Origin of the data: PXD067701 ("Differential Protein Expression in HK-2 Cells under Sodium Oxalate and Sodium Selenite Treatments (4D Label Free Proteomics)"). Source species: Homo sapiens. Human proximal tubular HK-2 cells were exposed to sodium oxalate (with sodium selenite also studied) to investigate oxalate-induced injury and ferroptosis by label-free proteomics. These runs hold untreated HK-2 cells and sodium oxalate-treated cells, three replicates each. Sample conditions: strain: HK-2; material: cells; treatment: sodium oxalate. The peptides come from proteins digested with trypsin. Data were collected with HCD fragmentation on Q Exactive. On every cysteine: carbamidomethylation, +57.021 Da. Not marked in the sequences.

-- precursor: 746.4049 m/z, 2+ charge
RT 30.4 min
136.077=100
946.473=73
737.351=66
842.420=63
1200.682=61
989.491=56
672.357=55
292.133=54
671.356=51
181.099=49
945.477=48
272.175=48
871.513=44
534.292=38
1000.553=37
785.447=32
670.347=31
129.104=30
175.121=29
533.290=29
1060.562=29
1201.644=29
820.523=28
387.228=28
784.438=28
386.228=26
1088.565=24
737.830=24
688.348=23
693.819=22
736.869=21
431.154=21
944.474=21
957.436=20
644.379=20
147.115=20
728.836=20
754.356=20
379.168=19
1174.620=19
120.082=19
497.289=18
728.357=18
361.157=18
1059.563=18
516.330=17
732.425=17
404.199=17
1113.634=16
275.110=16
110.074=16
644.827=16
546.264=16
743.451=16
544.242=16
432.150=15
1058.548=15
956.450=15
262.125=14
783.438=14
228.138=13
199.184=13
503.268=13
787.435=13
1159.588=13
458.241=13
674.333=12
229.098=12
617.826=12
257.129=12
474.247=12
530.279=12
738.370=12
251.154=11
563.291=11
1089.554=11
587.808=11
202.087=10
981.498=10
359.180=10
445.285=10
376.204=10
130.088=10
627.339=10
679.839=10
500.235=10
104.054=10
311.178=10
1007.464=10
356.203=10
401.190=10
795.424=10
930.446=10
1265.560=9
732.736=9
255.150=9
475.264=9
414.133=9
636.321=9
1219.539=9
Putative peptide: YQSLEGAVQAGQLK
Confidence in the match: 99%
Molecular formula: C65H106N18O22; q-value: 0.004; Organism: Homo sapiens; Neutral mass: 1490.795 Da; Cleavage: one end was not made by the enzyme; Residues whose order the peaks leave open: Y1-Q2, G6-A7, G11-L13
Assigned peaks: 129.10 y1-H2O, 130.09 y1-NH3, 136.08 imm Y, 147.12 y1, 275.11 b2-NH3, 292.13 b2, 361.16 b3-H2O, 379.17 b3, 445.29 y4, 474.25 b4-H2O, 516.33 y5, 644.38 y6, 743.45 y7, 871.51 y9, 1000.55 y10, 1113.63 y11, 1200.68 y12